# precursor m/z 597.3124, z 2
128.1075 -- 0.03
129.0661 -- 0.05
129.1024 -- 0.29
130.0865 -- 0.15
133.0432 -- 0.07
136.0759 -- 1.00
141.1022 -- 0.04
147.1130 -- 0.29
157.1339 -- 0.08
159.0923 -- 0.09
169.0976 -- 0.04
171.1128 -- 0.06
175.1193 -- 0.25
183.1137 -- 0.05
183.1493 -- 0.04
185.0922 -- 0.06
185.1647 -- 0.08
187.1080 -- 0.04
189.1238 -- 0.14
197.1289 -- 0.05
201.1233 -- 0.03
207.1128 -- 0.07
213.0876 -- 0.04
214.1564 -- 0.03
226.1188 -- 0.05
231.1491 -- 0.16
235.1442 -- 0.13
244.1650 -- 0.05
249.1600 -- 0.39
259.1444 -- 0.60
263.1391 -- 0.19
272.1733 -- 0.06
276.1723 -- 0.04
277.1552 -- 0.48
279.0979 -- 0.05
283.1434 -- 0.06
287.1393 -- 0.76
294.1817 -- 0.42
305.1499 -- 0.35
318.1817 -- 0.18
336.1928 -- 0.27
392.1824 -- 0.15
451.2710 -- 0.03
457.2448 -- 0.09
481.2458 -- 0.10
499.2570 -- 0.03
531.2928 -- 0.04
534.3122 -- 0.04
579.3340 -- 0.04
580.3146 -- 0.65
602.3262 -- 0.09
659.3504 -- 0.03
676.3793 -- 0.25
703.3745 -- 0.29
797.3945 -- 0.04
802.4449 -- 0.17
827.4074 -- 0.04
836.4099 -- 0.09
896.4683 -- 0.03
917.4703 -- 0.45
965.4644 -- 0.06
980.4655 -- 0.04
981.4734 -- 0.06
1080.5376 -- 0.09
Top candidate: LYDVTANIER (prob. 99%)
Elemental formula: C52H84N14O18
Theoretical neutral mass: 1192.6088 Da
Precursor error: +1.2 ppm
Intensity explained: 48%
Cleavages seen: 7 of 9
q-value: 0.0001
Protein match: Mitotic checkpoint protein BUB3 (101738254, A0A8R1WI14)
Residues the ladder does not order: N7-E9
Annotated peaks: 136.08 is imm(Y), 175.12 is y1, 183.11 is int. VT-H2O, 201.12 is int. VT, 249.16 is a2, 259.14 is b2-H2O, 277.16 is b2, 279.10 is int. YD, 287.14 is y2-NH3, 392.18 is b3, 531.29 is y4, 602.33 is y5, 703.37 is y6, 802.44 is y7, 917.47 is y8, 1080.54 is y9

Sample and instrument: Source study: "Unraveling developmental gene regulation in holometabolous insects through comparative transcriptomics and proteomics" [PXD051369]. Sample source (organism): Bombyx mori. Sample conditions: material: whole animal; time: egg, freshly laid (white); stage: egg. Proteins were subjected to digestion with trypsin. Data were collected with HCD fragmentation on Orbitrap Exploris 480.